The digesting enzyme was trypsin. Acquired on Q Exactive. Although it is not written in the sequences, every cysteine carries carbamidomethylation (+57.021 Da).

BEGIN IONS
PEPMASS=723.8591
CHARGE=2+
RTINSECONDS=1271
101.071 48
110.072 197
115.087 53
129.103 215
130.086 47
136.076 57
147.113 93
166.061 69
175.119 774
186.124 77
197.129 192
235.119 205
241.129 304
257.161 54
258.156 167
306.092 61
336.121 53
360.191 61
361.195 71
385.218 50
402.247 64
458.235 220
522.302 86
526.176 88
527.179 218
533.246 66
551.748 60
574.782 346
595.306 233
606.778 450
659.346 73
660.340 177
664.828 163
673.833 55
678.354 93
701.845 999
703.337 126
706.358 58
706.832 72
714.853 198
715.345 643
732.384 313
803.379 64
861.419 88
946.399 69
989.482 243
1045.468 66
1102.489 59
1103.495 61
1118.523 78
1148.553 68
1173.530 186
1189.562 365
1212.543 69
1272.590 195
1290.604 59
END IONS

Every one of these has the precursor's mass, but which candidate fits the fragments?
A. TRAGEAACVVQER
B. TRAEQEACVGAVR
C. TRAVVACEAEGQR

B
Totals of matched b and y ions: 6 for A, 16 for B and 5 for C.

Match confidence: high, 99%
Assignments:
101.071: imm(Q)
175.119: y(1)
241.129: b(2)-NH3
257.161: y(2)-NH3
258.156: b(2)
385.218: y(4)-NH3
402.247: y(4)
458.235: b(4)
551.748: b(10)++
664.828: y(12)-NH3++
714.853: precursor-H2O++
715.345: b(6)
732.384: y(7)
861.419: y(8)
946.399: b(8)
989.482: y(9)
1045.468: b(9)
1102.489: b(10)
1103.495: b(10) iso1
1118.523: y(10)
1173.530: b(11)
1189.562: y(11)
1272.590: b(12)